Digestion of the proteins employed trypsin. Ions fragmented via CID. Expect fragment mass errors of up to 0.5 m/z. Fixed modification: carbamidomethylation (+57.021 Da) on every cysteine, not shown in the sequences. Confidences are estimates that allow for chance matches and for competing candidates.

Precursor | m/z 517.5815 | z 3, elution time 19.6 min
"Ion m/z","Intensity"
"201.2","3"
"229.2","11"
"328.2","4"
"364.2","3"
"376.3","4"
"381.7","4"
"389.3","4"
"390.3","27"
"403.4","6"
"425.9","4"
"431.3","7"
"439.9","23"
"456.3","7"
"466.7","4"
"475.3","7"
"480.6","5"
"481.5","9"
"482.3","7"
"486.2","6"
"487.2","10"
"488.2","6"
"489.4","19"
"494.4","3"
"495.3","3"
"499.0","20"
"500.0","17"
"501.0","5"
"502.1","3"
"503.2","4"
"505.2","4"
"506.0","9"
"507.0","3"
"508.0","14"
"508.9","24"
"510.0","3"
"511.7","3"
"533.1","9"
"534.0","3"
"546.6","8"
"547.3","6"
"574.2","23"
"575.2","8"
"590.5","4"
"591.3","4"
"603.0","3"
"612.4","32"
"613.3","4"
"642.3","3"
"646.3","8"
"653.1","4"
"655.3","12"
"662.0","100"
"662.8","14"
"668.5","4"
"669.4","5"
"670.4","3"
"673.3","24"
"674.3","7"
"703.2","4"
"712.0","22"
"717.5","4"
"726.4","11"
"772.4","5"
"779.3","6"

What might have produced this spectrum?
  VEVMMDKETNQAR	secure

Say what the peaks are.
y8(2+) 481.5, y10(2+) 612.4, y11(2+) 662.0, y12(2+) 726.4, b2 229.2, b3 328.2, a2 201.2

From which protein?
RRM domain-containing protein (CHLRE_03g169150v5, A0A2K3DWY6), residues 221 to 233.

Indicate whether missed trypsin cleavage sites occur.
1 missed, following K7.

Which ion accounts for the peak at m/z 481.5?
Identity of m/z 481.5: y8(2+) - the last 8 residues (DKETNQAR), charge 2+.

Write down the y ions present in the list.
y8, y10, y11 and y12.